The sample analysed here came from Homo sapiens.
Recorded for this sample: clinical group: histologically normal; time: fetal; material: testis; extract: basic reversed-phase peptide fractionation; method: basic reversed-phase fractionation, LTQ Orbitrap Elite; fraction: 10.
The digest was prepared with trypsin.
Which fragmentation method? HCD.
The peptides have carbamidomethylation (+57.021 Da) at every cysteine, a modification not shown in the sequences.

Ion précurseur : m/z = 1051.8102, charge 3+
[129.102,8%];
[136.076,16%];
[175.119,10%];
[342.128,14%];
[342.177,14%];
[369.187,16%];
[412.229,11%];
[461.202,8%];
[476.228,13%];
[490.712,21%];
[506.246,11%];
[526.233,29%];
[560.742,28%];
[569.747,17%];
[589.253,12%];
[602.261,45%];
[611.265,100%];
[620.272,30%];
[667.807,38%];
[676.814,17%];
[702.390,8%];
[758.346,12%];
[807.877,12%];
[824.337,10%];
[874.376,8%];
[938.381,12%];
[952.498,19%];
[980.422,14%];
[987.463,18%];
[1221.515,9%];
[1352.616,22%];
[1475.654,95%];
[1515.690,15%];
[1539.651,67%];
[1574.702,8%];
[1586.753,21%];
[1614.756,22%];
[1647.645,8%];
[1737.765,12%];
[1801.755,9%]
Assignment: RPDHPDFDASTLYVPEDFLNSCTPGM[Oxidation]R 99%
Chemical formula: C136H201N37O46S2
Precursor mass error: +3.8 ppm
Source protein: DNA mismatch repair protein Msh6 (MSH6, P52701)
Position in protein: 385-411
Taxon: Homo sapiens
Neutral mass: 3152.409 Da
Fragment ions: y(1) (175.119) | y(4) (476.228) | y(7) (824.337) | y(8) (938.381) | y(13) (1539.651) | b(3) (369.187) | b(4) (506.246) | b(8) (980.422) | b(8)++ (490.712) | b(9)++ (526.233) | b(10)++ (569.747) | b(11)++ (620.272) | b(12) (1352.616) | b(12)++ (676.814) | b(13) (1515.690) | b(13)++ (758.346) | b(14) (1614.756) | b(14)++ (807.877) | y(4)-CH4SO (412.229) | y(8)-CH4SO (874.376) | y(9)-CH4SO (987.463) | y(13)-CH4SO (1475.654) | b(10)-H2O++ (560.742) | b(11)-H2O (1221.515) | b(11)-H2O++ (611.265) | b(12)-H2O++ (667.807) | a(14) (1586.753) | int PED (342.128) | imm. Y (136.076)